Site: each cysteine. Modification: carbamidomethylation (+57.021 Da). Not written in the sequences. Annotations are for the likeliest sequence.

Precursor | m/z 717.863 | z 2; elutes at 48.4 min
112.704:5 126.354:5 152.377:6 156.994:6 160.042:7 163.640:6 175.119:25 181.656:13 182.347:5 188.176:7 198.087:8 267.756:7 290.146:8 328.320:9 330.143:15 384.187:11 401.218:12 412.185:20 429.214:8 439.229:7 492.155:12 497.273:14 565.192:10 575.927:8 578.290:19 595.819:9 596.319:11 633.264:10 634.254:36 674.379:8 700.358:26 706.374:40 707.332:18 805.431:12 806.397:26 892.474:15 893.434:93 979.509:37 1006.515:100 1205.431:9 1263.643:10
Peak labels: 175.119 (y1 +R) | 578.290 (y5) | 707.332 (y6 +E) | 806.397 (y7 +V) | 893.434 (y8 +S) | 1006.515 (y9 +I) | 330.143 (b4) | 429.214 (b5 +V) | 198.087 (b3-H2O) | 412.185 (b5-NH3)
Peptide call: GSANVISVESQSTR 99%
Molecular formula: C57H99N19O24; Theoretical neutral mass: 1433.7110 Da; Cleavages seen: 7 of 13; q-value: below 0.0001; Source protein: Signal transduction histidine-protein kinase/phosphatase MprB (mprB, P9WGL1); Position in protein: 489-502; Species: Mycobacterium tuberculosis; Measured neutral mass: 1433.711 Da

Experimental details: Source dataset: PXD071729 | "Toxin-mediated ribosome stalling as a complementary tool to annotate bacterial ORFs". The sample material stems from Mycobacterium tuberculosis H37Rv. Protein digestion was performed with trypsin. Which instrument? Orbitrap Eclipse.